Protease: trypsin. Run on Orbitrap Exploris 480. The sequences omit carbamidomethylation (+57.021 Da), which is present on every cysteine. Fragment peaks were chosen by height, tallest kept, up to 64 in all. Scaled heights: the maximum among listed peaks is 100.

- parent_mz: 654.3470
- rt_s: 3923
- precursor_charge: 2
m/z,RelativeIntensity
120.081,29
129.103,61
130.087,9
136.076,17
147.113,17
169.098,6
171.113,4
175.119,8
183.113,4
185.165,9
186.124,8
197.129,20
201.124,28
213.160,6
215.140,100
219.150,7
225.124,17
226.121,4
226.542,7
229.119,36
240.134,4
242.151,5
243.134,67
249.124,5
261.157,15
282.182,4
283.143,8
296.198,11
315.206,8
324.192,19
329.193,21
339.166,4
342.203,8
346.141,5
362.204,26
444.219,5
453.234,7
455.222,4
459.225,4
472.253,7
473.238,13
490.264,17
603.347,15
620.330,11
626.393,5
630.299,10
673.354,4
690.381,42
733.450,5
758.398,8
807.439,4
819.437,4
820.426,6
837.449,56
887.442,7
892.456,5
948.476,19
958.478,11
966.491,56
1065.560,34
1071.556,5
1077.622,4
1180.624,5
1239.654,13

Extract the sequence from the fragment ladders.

The precursor sits at m/z 654.3470 with charge 2+, so the neutral mass is 1306.679 Da.

y fragments, read from the C-terminus, starting with one water and one proton (19.018):
y1 147.113: +128.095 = K
y2 261.157: +114.044 = N
y3 362.204: +101.047 = T
y4 490.264: +128.060 = Q
y5 603.347: +113.083 = L/I
y6 690.381: +87.034 = S
y7 837.449: +147.068 = F
y8 966.491: +129.042 = E
y9 1065.560: +99.069 = V
What remains between the final y ion and the whole peptide (MH+)? 242.13 = a gap that could be E + L/I, or K + N

b ions read from the N-terminal end; the starting point is a proton (1.007):
b2 243.134: +242.127 = a gap that could be E + L/I, or K + N
b3 342.203: +99.069 = V

The steps fix [242.127 Da]VEFSLQTNK, where a mass stands for residues that they leave open. Mass does not tell L from I, so L stands for either.

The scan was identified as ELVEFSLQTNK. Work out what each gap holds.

The gap of 242.127 is EL, calculated 242.127.
Peptide mass: 1306.677 Da (calculated).

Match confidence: confident
Ions assigned: {"120.081": "F immonium", "129.103": "y1-H2O", "130.087": "y1-NH3", "147.113": "y1", "183.113": "internal-SL-H2O", "185.165": "internal-LV-CO", "201.124": "internal-SL", "213.160": "internal-LV", "215.140": "a2", "225.124": "b2-H2O", "229.119": "internal-VE", "242.151": "internal-LQ", "243.134": "b2", "261.157": "y2", "324.192": "b3-H2O", "342.203": "b3", "362.204": "y3", "453.234": "b4-H2O", "472.253": "y4-H2O", "473.238": "y4-NH3", "490.264": "y4", "603.347": "y5", "673.354": "y6-NH3", "690.381": "y6", "819.437": "y7-H2O", "820.426": "y7-NH3", "837.449": "y7", "948.476": "y8-H2O", "966.491": "y8", "1065.560": "y9"}